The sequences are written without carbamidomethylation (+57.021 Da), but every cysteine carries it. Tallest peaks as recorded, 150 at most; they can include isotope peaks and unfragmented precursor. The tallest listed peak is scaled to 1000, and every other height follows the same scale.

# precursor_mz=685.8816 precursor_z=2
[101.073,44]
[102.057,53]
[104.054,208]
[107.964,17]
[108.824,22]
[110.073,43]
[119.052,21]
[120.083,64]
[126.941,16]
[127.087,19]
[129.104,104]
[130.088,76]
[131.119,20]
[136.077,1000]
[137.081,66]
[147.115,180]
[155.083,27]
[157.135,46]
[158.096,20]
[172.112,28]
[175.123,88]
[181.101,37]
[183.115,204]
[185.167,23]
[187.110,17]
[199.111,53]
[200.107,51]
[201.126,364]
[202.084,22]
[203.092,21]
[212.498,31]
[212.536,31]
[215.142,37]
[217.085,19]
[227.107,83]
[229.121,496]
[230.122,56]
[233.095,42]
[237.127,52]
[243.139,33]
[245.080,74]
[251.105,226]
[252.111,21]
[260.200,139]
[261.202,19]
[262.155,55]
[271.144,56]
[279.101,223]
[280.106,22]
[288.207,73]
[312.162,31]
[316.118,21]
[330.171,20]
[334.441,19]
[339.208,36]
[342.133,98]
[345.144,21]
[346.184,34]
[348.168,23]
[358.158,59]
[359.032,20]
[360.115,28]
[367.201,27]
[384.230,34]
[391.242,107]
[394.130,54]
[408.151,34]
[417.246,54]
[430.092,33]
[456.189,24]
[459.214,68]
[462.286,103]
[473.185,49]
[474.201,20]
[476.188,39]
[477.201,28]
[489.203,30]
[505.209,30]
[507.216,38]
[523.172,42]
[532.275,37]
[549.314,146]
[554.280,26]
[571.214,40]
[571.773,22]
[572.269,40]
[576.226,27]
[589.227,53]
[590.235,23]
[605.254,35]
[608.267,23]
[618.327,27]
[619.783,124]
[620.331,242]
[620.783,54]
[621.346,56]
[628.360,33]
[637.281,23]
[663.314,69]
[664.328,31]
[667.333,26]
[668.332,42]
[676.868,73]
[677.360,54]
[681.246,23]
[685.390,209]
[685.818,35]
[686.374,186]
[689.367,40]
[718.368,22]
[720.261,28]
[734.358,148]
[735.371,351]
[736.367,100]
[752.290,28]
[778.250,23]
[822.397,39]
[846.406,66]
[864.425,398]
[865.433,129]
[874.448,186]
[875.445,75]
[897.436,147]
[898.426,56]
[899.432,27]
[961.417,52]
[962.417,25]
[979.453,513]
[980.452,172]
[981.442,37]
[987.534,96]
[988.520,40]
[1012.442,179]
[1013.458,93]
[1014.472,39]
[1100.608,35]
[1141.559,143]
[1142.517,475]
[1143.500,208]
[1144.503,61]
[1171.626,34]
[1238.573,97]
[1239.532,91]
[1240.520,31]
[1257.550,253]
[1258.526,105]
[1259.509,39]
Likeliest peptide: not identified
Precursor neutral mass: 1369.749 Da

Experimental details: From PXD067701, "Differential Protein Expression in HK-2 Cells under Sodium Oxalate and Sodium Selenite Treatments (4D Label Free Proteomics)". This sample is of Homo sapiens origin. Recorded for this sample: strain: HK-2; material: cells. The protease here was trypsin. Note that the data were acquired on Q Exactive with HCD fragmentation.